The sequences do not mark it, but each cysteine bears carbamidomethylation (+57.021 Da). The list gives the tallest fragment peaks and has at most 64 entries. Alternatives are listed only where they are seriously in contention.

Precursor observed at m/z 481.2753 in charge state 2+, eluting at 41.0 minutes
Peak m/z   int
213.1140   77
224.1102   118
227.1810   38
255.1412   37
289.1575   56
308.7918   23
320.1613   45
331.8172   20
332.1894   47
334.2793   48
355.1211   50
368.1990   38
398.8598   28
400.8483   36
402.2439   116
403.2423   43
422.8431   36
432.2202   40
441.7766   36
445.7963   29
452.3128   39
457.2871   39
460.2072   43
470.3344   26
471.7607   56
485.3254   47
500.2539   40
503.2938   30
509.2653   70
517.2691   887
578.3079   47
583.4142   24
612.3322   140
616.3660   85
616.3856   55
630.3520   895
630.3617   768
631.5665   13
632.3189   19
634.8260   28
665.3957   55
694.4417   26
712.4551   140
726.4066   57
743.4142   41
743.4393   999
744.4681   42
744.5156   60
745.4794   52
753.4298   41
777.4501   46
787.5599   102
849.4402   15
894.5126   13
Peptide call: AFILDLNR
Match confidence: 0.99
Close rivals: none close
PTMs: none
Calculated mass: 960.5393 Da
Mass error: -3.3 ppm
Matched intensity: 51%
Bonds covered: 5 of 7
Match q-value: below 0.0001
Source protein: Histidinol-phosphatase (CCNA_02335, A0A0H3CA67)
Position in protein: 13-20
Taxon: Caulobacter vibrioides
Peptide ends: one end was not made by the enzyme
Identified fragments:
| m/z | ion |
|---|---|
| 289.16 | y2 |
| 332.19 | b3 |
| 402.24 | y3 |
| 517.27 | y4 |
| 612.33 | y5-H2O |
| 630.36 | y5 |
| 726.41 | y6-NH3 |
| 743.44 | y6 |

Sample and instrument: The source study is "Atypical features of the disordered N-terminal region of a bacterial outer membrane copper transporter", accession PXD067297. The analysed material came from Caulobacter vibrioides NA1000. Conditions of this sample: strain: NA1000; medium: PYE. The protease used was trypsin. Tandem mass spectra were obtained on timsTOF Pro.